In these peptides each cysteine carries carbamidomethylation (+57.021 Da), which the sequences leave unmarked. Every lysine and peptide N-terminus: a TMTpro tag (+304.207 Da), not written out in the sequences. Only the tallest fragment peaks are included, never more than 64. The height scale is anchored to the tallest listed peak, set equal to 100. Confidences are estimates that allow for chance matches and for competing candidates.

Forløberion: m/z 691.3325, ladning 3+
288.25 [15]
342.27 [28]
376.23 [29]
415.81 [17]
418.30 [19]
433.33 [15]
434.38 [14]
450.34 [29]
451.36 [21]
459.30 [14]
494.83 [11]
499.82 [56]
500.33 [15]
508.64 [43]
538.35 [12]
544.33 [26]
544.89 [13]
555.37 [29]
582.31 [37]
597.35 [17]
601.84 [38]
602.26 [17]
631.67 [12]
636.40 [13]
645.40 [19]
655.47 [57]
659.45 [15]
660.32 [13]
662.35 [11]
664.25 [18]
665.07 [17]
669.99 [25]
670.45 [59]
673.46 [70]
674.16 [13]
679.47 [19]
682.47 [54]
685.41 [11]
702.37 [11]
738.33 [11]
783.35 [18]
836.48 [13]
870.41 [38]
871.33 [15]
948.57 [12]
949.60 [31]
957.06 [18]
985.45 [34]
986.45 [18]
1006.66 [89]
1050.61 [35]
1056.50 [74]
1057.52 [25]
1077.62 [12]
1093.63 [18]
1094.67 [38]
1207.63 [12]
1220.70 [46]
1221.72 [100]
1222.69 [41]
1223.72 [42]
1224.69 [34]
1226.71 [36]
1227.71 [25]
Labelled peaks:
b3 2+: 342.27
b4 2+: 415.81
b1: 418.30
b5 2+: 459.30
b7 2+: 544.33
b2: 555.37
y4: 597.35
b8 2+: 601.84
b9-H2O 2+: 636.40
b9 2+: 645.40
a3: 655.47
b10 2+: 674.16
p-H2O 3+: 685.41
b11 2+: 738.33
y6: 783.35
y7: 870.41
y7 isotope: 871.33
b14 2+: 949.60
y8: 985.45
y8 isotope: 986.45
y9: 1056.50
y9 isotope: 1057.52
Best candidate: LHQM(ox)SVADSGEYVCR (almost certain, 99%)
Chemical formula: C80[13C]7H139N23[15N]2O29S2; Calculated mass: 2070.9788 Da; Bond coverage: 12 of 14; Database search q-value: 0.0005; Protein: Basement membrane-specific heparan sulfate proteoglycan core protein (HSPG2, P98160); Position in protein: 2683-2697

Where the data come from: The sample derives from Homo sapiens. OOPS (AGPC phase partition) interfaces and inputs solubilised in RapiGest, reduced, alkylated, trypsin digested, TMTpro labelled, high-pH reverse-phase fractionated; nano-LC C18 on Orbitrap Eclipse, DDA with TMT MS2/MS3. The sample: material: cultured cells; extract: OOPS interface (RNA-bound proteins); mixed conditions: mesothelioma patient-derived cell lines 7T, 8T, 13T and healthy primary control cells. The sample was digested using trypsin. Fragmentation type: CID. MS2 resolution: low (0.5 m/z tolerance).